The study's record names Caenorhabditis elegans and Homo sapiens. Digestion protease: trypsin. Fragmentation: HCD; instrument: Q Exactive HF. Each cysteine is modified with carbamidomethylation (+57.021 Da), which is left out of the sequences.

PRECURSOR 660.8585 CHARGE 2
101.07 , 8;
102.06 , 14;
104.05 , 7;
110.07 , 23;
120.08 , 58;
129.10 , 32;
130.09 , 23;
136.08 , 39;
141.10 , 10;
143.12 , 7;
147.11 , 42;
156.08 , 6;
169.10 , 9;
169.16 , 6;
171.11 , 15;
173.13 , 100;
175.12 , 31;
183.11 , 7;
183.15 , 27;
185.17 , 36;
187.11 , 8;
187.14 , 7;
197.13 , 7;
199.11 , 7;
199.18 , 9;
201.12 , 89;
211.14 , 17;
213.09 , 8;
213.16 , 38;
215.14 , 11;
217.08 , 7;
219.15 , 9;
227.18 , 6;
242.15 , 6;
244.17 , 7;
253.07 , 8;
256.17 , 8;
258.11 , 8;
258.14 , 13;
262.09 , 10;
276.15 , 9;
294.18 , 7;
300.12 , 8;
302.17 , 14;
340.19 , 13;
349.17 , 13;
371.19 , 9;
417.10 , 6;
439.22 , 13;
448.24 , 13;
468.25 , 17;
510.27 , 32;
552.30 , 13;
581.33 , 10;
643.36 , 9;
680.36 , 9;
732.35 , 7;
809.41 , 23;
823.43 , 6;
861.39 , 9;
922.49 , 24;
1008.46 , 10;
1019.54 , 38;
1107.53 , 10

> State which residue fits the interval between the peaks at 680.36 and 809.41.
The residue mass of glutamate (E) is 129.04, which matches the gap of 129.05.

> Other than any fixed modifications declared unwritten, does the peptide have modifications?
No modifications to list.

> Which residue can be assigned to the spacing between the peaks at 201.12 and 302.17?
Observed 101.05, residue mass 101.05, matched to threonine (T).

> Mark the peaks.
y1 +K (147.11), y2 +E (276.15), y3 +Y (439.22), y4 +L (552.30), y5 +Q (680.36), y6 +E (809.41), y7 +L (922.49), y8 +P (1019.54), y8^2+ (510.27), b2 +SL (201.12), b3 +T (302.17), y1-H2O (129.10), y1-NH3 (130.09), y2-H2O (258.14), b2-H2O (183.11), a2 (173.13), int(TP-CO) (171.11), int(PL-CO) (183.15), int(LT-CO) (187.14), int(LT-H2O) (197.13), int(TP) (199.11), int(PL) (211.14), int(LT) (215.14), int(QL) (242.15), int(EQ) (258.11), int(PLE) (340.19), int(LEQ) (371.19), int(PLEQ) (468.25), int(PLEQL) (581.33), Q immonium (101.07), E immonium (102.06), Y immonium (136.08)

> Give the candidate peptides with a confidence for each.
1. SLTPLEQLYEK [99%]

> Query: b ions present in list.
b2 and b3.

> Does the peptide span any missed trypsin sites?
The peptide contains none.

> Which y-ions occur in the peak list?
y1, y2, y3, y4, y5, y6, y7 and y8.